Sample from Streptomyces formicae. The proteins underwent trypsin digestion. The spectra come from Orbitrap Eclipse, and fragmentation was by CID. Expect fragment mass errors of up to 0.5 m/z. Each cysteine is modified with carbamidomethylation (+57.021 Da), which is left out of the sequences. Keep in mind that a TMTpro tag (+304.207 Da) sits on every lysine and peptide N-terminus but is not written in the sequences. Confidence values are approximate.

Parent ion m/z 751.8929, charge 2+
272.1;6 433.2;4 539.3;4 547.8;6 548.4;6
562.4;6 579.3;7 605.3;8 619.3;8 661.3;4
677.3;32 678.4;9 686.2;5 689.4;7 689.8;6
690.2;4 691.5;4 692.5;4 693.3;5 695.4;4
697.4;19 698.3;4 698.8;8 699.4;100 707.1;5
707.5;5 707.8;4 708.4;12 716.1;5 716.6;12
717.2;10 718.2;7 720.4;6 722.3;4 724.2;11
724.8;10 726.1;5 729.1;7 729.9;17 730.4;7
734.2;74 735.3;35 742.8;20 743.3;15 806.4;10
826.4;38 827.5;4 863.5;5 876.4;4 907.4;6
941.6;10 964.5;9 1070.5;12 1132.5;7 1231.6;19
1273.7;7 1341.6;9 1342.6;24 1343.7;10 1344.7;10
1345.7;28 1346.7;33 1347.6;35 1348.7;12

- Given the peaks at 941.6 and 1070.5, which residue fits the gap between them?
  Taking the difference yields 128.9, in agreement with glutamate (E), residue mass 129.0.

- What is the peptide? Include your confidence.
  QEDETGPAVPR - 0.99

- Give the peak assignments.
  * 826.4 = y(8)+
* 677.3 = b(3)+
* 742.8 = precursor-H2O++
* 697.4 = y(7)+
* 1231.6 = b(9)+
* 1070.5 = y(10)+
* 941.6 = y(9)+
* 806.4 = b(4)+
* 678.4 = b(3)+ M+1
* 964.5 = b(6)+
* 579.3 = y(6)-NH3+
* 1132.5 = b(8)+
* 272.1 = y(2)+
* 562.4 = b(2)+
* 907.4 = b(5)+
* 433.2 = b(1)+
* 698.3 = y(7)+ M+1
* 827.5 = y(8)+ M+1
* 539.3 = y(5)+

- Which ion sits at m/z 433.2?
  The ion b(1)+ gives the peak at m/z 433.2; it corresponds to the first residue (Q), charge 1+.